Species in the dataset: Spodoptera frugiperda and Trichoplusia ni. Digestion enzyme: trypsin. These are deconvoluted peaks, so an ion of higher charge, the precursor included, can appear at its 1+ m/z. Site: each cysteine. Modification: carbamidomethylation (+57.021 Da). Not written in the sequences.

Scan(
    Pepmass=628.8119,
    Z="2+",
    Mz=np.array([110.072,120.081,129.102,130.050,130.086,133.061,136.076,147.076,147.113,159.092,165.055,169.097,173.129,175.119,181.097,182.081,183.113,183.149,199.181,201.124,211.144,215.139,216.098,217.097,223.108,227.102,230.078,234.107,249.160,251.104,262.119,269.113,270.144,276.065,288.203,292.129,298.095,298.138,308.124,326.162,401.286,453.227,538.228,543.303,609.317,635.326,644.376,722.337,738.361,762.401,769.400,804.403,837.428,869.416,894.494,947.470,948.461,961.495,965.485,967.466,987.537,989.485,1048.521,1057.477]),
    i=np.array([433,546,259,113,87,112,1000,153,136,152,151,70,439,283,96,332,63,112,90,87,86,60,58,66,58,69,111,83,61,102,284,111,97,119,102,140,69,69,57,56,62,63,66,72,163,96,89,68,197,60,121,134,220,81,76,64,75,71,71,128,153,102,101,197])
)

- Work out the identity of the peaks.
  * 136.076 = Y immonium
* 120.081 = F immonium
* 175.119 = y1
* 837.428 = y7
* 738.361 = y6
* 609.317 = y5
* 292.129 = b3
* 948.461 = y8-NH3
* 965.485 = y8
* 947.470 = y8-H2O
* 453.227 = y3

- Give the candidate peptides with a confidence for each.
  AGYQVEGVFMR
ID confidence: probable, 90%

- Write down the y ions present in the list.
  y1, y3, y5, y6, y7 and y8.

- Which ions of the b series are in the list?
  b3.

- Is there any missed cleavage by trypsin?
  The peptide contains none.

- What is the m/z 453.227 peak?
  m/z 453.227, ion y3, the last 3 residues (FMR), charge 1+.